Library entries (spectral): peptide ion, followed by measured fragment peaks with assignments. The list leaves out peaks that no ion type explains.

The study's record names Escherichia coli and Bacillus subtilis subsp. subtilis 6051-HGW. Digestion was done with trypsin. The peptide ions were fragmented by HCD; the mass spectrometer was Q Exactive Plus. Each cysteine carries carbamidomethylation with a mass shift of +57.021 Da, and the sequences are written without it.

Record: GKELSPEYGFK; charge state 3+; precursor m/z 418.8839
60.045,18 = imm S
70.066,100 = imm P
84.081,49 = imm K-NH3
86.097,55 = imm L/I
102.055,7 = imm E
120.081,23 = imm F
129.102,40 = y(1)-H2O
130.086,18 = y(1)-NH3
136.076,29 = imm Y
147.113,28 = y(1)
186.124,6 = b(2)
199.108,11 = int. PE-CO
227.103,16 = int. PE
258.144,5 = b(5)^2
294.181,5 = y(2)
297.156,5 = b(3)-H2O
315.164,5 = b(3)
351.201,21 = y(3)
361.678,7 = y(6)-H2O^2
370.684,25 = y(6)^2
428.255,8 = b(4)
514.266,26 = y(4)
Probability correct: 99%